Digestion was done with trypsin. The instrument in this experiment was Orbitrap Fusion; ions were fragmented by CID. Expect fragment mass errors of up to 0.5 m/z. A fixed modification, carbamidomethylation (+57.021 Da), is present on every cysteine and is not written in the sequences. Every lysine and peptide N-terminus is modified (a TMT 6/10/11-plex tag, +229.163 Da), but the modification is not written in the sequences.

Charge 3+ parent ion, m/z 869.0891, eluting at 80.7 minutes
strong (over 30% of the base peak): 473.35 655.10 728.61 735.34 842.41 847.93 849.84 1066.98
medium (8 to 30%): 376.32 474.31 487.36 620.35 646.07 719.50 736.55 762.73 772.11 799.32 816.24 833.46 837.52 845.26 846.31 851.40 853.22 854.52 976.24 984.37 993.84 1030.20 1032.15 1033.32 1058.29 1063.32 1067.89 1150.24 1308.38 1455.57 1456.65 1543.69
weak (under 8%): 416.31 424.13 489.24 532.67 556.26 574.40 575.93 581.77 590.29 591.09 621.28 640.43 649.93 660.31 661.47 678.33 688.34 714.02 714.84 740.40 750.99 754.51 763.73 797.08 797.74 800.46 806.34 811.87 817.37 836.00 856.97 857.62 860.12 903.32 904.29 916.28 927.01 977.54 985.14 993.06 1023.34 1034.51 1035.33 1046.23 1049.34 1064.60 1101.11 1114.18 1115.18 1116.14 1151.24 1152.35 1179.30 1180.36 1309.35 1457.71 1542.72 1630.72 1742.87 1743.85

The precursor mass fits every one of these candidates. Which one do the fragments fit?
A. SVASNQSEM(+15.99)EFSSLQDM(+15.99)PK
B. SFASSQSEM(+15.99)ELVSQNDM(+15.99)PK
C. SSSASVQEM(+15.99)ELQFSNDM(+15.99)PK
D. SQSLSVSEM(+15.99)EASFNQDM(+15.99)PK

SVASNQSEM(+15.99)EFSSLQDM(+15.99)PK, labeled A.

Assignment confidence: 0.99
Peak labels: y1 = 376.32; y2 = 473.35; y3 = 620.35; y4 = 735.34; y6 = 976.24; y7 = 1063.32; y10^2+ = 714.02; b2 = 416.31; b3 = 487.36; b4 = 574.40; b5 = 688.34; b6 = 816.24; b7 = 903.32; b9^2+ = 590.29; b10 = 1308.38; b10^2+ = 655.10; b11 = 1455.57; b11^2+ = 728.61; b12 = 1542.72; b12^2+ = 772.11; b14 = 1742.87; b16^2+ = 993.84; b17^2+ = 1066.98; y5-18 = 845.26; y5-17 = 846.31; b4-18 = 556.26; b6-17 = 799.32; b10-18^2+ = 646.07; b11-18^2+ = 719.50; b12-18^2+ = 762.73; b16-18^2+ = 984.37; y2 13C = 474.31; y3 13C = 621.28; b6-17 13C = 800.46; b6 13C = 817.37; b7 13C = 904.29; b10 13C = 1309.35; b14 13C = 1743.85